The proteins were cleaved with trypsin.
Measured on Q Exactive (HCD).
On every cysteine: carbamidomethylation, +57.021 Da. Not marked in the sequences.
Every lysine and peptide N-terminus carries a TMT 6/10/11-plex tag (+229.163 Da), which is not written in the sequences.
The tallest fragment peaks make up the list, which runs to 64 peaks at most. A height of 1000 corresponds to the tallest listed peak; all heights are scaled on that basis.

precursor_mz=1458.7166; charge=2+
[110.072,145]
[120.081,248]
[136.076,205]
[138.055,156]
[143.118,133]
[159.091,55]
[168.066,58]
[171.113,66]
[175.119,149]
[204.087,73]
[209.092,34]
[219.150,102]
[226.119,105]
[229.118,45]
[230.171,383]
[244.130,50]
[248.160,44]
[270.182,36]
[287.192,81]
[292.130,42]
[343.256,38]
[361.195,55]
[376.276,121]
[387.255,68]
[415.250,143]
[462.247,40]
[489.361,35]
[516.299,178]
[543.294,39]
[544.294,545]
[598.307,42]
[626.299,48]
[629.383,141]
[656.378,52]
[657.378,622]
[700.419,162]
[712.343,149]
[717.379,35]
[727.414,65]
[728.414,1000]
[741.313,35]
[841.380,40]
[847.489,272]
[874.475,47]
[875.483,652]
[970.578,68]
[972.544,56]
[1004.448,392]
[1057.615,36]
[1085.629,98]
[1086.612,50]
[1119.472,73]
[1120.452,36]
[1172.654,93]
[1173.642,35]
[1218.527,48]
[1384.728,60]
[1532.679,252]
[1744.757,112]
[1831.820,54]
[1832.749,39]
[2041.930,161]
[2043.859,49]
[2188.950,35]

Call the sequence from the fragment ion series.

Precursor m/z = 1458.7166, charge = 2+, neutral mass = 2915.419 Da.

y series, C-terminal residue first, counted from water plus a proton (19.018):
y1 175.119: +156.101 = R
y2 361.195: +186.076 = W
y3 462.247: +101.052 = T
y5 712.343: +250.096 = perhaps S + Y (order unknown)
y6 841.380: +129.037 = E
y7 1004.448: +163.068 = Y
y8 1119.472: +115.024 = D
y? 1532.679: +413.207 = residues left unassigned
y? 1744.757: +212.078 = perhaps D + P (order unknown)
y? 2041.930: +297.173 = residues left unassigned
Gap between the last y ion and the whole peptide (MH+): 874.50 = residues left unassigned

b ions read from the N-terminal end; the starting point is a proton (1.007):
b1 287.192: +286.185 = G with the terminal +229.16
b2 415.250: +128.058 = Q
b3 544.294: +129.044 = E
b4 657.378: +113.084 = L/I
b5 728.414: +71.036 = A
b6 875.483: +147.069 = F
b7 972.544: +97.061 = P
b8 1085.629: +113.085 = L/I
b9 1172.654: +87.025 = S
b11 1384.728: +212.074 = perhaps D + P (order unknown)

So far the sequence reads GQELAFPLS(212.074 Da)(413.207 Da)DYE(250.096 Da)TWR, with masses in place of the unread parts. I and L are not distinguished.

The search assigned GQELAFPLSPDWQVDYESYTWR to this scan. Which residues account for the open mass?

- PD: calculated 212.080, observed 212.074
- WQV: calculated 413.206, observed 413.207
- SY: calculated 250.095, observed 250.096
Its calculated mass is 2915.397 Da, and the precursor gives 2915.419.

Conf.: high, 90%
Matched peaks: y1+ 175.119 | y2+ 361.195 | y3+ 462.247 | y5+ 712.343 | y6+ 841.380 | y7+ 1004.448 | y8+ 1119.472 | y11+ 1532.679 | y13+ 1744.757 | y16+ 2041.930 | b1+ 287.192 | b2+ 415.250 | b3+ 544.294 | b4+ 657.378 | b5+ 728.414 | b6+ 875.483 | b7+ 972.544 | b8+ 1085.629 | b9+ 1172.654 | b11+ 1384.728 | a2+ 387.255 | a3+ 516.299 | a4+ 629.383 | a5+ 700.419 | a6+ 847.489 | imm(F) 120.081 | imm(Y) 136.076 | imm(W) 159.091 | whole tag 230.171